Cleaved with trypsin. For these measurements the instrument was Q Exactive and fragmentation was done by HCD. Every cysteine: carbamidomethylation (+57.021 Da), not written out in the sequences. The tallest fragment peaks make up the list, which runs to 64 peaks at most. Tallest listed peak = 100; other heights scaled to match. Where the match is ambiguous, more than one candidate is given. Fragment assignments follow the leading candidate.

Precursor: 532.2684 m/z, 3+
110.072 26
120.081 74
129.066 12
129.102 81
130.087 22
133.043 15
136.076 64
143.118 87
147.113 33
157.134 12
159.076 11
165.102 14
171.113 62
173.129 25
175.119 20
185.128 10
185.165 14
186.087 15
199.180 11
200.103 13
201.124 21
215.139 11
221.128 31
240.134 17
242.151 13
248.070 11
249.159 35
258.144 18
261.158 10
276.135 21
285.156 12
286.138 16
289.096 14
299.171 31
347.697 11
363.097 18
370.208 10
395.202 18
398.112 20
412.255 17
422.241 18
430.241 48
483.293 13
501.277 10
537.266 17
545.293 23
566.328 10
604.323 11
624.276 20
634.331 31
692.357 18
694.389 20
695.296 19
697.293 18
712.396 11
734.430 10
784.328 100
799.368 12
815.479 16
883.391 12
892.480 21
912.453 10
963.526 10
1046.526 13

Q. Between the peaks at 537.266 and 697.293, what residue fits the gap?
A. Observed 160.027, residue mass 160.031, matched to cysteine (C) with carbamidomethylation.

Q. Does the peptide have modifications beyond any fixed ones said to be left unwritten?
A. No reportable modification.

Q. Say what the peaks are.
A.
ion	m/z
Imm-F	120.081
y1-H2O	129.102
y1-NH3	130.087
Imm-C(cam)	133.043
a2	143.118
y1	147.113
b2	171.113
y2-NH3	258.144
int. GIQ	299.171
int. SCD	363.097
int. GIQA	370.208
b4	412.255
y3	422.241
b5	483.293
y4	537.266
b7-H2O	694.389
y5	697.293
b7	712.396
y6	784.328
y7	883.391

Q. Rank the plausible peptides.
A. LGIQAQTVSCDFQK
Confidence in the match: 0.99

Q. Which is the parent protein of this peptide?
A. Proteasome subunit beta (NEMVEDRAFT_v1g99390, A7S085), residues 28 to 41.